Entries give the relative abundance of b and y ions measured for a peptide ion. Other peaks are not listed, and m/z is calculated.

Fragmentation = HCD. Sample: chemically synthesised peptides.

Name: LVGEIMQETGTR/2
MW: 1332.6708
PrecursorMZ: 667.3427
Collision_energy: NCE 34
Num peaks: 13
175.119 9 y1
213.160 21 b2
270.181 11 b3
333.188 5 y3
399.224 13 b4
434.236 11 y4
563.278 12 y5
691.337 24 y6
822.377 50 y7
935.461 34 y8
1064.504 7 y9
1121.526 100 y10
1220.594 6 y11

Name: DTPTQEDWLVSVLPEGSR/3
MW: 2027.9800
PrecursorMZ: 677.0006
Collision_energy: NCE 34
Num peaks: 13
175.119 21 y1
217.082 7 b2
273.138 16 y5^2
319.172 12 y3
448.215 8 y4
545.268 100 y5
658.352 42 y6
757.420 18 y7
844.452 66 y8
943.521 26 y9
973.390 15 b8
1056.605 5 y10
1086.474 8 b9

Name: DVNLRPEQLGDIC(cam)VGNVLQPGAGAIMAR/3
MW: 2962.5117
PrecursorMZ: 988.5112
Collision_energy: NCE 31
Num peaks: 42
175.119 6 y1
215.103 5 b2
246.156 2 y2
329.146 6 b3
377.197 7 y3
422.229 4 y9^2
442.230 4 b4
486.258 4 y10^2
490.281 4 y4
561.318 2 y5
598.331 9 b5
618.339 9 y6
619.312 8 b11^2
675.854 1 b12^2
689.376 5 y7
695.383 1 b6
746.398 3 y8
755.870 5 b13^2
805.404 1 b14^2
807.416 1 y16^2
824.426 8 b7
833.914 5 b15^2
843.451 100 y9
890.936 1 b16^2
921.472 1 y18^2
940.470 18 b17^2
952.485 17 b8
971.509 17 y10
1065.569 9 b9
1084.593 27 y11
1122.590 1 b10
1173.597 1 b22^2
1183.662 2 y12
1237.617 8 b11
1237.626 8 b24^2
1297.704 4 y13
1350.701 18 b12
1354.726 4 y14
1453.794 1 y15
1510.732 2 b13
1609.800 3 b14
1666.822 1 b15

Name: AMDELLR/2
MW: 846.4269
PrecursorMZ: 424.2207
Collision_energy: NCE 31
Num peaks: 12
175.119 16 y1
203.085 12 b2
288.203 7 y2
318.112 3 b3
323.182 1 y5^2
388.702 4 y6^2
401.287 12 y3
447.154 1 b4
530.330 19 y4
645.357 100 y5
673.323 1 b6
776.397 9 y6

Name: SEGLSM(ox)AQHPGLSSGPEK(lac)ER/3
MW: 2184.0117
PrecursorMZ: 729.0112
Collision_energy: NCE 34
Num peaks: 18
175.119 29 y1
217.082 40 b2
274.103 53 b3
304.162 7 y2
365.690 8 y5^2
614.812 13 y11^2
683.341 8 y12^2
728.330 14 b15^2
730.373 9 y5
782.889 13 y14^2
787.394 10 y6
874.427 12 y7
899.923 44 y16^2
961.458 16 y8
984.976 31 y18^2
1131.564 7 y10
1228.617 100 y11
1365.676 9 y12

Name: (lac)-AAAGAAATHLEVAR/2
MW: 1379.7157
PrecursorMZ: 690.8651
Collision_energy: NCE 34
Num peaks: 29
144.066 7 b1
175.119 44 y1
215.103 72 b2
246.156 8 y2
286.140 58 b3
343.161 100 b4
345.224 8 y3
413.233 4 y7^2
414.198 26 b5
448.751 2 y8^2
454.235 13 b10^2
474.267 7 y4
484.270 16 y9^2
485.235 11 b6
519.788 5 y10^2
548.299 11 y11^2
583.817 7 y12^2
587.351 8 y5
619.336 3 y13^2
657.320 6 b8
724.410 15 y6
825.458 25 y7
896.495 35 y8
907.463 6 b10
967.532 50 y9
1036.506 3 b11
1038.569 11 y10
1095.591 47 y11
1166.628 14 y12

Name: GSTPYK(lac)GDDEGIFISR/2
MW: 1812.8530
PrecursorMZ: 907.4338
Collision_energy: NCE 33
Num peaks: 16
175.119 12 y1
246.108 1 b3
262.151 100 y2
343.161 2 b4
375.235 1 y3
522.303 2 y4
692.409 3 y6
784.883 5 y13^2
821.452 4 y7
878.389 5 b8
936.479 4 y8
1051.505 4 y9
1108.527 16 y10
1308.643 9 y11
1471.706 2 y12
1568.759 2 y13

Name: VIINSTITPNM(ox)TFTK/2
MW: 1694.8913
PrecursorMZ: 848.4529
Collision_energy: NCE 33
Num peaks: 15
147.113 20 y1
213.160 100 b2
248.160 9 y2
326.244 15 b3
395.229 15 y3
440.287 9 b4
496.277 9 y4
527.319 9 b5
643.312 7 y5
854.408 90 y7
955.455 80 y8
1068.539 28 y9
1169.587 24 y10
1256.619 22 y11
1370.662 20 y12

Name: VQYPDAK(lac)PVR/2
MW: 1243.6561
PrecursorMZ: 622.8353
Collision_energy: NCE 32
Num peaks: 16
175.119 13 y1
228.134 100 b2
321.700 1 y5^2
371.240 13 y3
391.198 10 b3
427.740 31 y7^2
486.245 1 b8^2
509.272 16 y8^2
571.356 3 y4
603.277 1 b5
642.393 25 y5
674.314 1 b6
757.420 8 y6
854.473 92 y7
1017.536 49 y8
1145.595 1 y9

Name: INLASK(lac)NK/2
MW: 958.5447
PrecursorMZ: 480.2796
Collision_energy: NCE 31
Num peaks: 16
147.113 16 y1
228.134 100 b2
261.156 15 y2
310.174 5 y5^2
341.218 9 b3
350.205 1 b6^2
366.716 3 y6^2
407.227 1 b7^2
412.255 1 b4
423.738 1 y7^2
461.272 7 y3
499.287 1 b5
548.304 48 y4
619.341 59 y5
732.425 63 y6
846.468 39 y7

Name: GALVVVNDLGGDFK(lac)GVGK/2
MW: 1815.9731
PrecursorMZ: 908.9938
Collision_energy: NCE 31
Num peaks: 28
129.066 4 b2
147.113 9 y1
204.134 41 y2
242.150 100 b3
303.203 5 y3
341.218 83 b4
360.224 30 y4
440.287 38 b5
539.355 6 b6
560.340 17 y5
707.409 18 y6
729.385 1 b14^2
768.425 2 b8
788.422 1 y15^2
822.436 7 y7
879.457 10 y8
936.479 38 y9
1049.563 22 y10
1110.579 1 b12
1164.589 9 y11
1257.647 1 b13
1278.632 35 y12
1377.701 29 y13
1476.769 14 y14
1514.785 1 b15
1575.838 2 y15
1613.853 1 b16
1670.875 1 b17